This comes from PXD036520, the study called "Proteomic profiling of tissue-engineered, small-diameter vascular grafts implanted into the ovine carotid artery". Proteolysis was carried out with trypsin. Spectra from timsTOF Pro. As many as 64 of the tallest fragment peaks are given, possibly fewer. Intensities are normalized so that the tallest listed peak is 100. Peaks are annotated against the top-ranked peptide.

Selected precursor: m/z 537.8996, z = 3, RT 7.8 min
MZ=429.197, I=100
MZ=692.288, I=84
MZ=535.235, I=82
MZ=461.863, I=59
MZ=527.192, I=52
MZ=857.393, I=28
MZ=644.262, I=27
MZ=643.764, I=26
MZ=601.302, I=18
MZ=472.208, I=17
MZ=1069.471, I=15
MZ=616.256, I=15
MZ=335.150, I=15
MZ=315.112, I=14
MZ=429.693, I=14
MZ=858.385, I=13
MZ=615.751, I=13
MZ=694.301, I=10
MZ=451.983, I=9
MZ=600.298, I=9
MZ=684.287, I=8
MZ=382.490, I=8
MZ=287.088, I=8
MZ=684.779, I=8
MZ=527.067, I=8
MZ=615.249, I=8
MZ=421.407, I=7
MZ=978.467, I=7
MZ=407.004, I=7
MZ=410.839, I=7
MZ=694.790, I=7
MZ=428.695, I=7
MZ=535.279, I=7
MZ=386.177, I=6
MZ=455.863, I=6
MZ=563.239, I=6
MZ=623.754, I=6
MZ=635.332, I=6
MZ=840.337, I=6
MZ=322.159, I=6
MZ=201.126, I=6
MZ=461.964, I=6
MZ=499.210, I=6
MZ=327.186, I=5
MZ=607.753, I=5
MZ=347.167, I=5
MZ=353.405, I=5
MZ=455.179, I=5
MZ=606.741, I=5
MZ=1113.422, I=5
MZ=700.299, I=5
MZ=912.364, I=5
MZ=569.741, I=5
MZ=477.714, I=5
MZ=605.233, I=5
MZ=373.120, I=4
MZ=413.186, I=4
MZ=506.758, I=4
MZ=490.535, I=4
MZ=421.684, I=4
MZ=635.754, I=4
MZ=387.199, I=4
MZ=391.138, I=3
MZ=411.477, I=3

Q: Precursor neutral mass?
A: 1610.677 Da, from (m/z − 1.00728) × 3.

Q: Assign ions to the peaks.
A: 335.150 -> y(2), 472.208 -> y(3), 600.298 -> y(4), 857.393 -> y(6), 429.197 -> y(6) 2+, 1069.471 -> y(8), 535.235 -> y(8) 2+, 615.249 -> y(9) 2+, 643.764 -> y(10) 2+, 692.288 -> y(11) 2+, 461.863 -> y(11) 3+, 455.179 -> y(3)-NH3, 477.714 -> y(7)-H2O 2+, 606.741 -> y(9)-NH3 2+, 201.126 -> a(2), 315.112 -> int PGC[Carbamidomethyl], 373.120 -> int C[Carbamidomethyl]PD, 527.192 -> int PGC[Carbamidomethyl]PD, 644.262 -> y(10) 2+ isotope

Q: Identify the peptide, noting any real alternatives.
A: VEPGC[Carbamidomethyl]PDPC[Carbamidomethyl]KHC[Carbamidomethyl]R
Confidence: firm, 99%
Lower-ranked matches: none